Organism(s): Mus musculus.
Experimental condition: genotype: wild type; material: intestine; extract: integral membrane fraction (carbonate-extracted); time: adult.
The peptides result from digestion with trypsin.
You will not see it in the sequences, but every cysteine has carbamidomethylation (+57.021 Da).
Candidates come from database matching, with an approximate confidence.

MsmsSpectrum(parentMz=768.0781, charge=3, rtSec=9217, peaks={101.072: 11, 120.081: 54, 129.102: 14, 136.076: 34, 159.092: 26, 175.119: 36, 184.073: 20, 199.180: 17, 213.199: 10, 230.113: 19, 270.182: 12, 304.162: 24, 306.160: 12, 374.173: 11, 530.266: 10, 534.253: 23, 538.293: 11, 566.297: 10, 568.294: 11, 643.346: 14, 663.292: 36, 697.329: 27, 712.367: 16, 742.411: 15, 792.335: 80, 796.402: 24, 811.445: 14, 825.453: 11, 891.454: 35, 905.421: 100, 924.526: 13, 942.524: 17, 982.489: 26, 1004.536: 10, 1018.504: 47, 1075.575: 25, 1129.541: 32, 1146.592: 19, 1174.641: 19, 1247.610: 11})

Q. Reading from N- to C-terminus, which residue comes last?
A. Residue: arginine (R).

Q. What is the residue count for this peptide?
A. 20 residues in total.

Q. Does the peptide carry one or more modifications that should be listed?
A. No, none to report.

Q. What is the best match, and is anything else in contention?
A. LGVMELVSLLTQIIEETEER
Conf.: near certain

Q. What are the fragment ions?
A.
| m/z | ion |
|---|---|
| 175.12 | y1 |
| 304.16 | y2 |
| 534.25 | y4 |
| 663.29 | y5 |
| 792.34 | y6 |
| 905.42 | y7 |
| 1018.50 | y8 |
| 1247.61 | y10 |
| 270.18 | b3 |
| 530.27 | b5 |
| 643.35 | b6 |
| 742.41 | b7 |
| 942.52 | b9 |
| 1129.54 | y9-NH3 |
| 811.45 | b8-H2O |
| 924.53 | b9-H2O |
| 230.11 | int. TQ |
| 374.17 | int. MEL |
| 101.07 | imm. Q |

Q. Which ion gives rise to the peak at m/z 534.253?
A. m/z 534.253 is y4: the last 4 residues (TEER), charge 1+.

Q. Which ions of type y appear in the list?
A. y1, y2, y4, y5, y6, y7, y8 and y10.

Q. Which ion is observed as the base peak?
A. The peak at m/z 905.421 belongs to y7, i.e. the last 7 residues (IEETEER), charge 1+.

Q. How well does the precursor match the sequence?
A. Against the calculated m/z of 768.0785, the error is -0.6 ppm.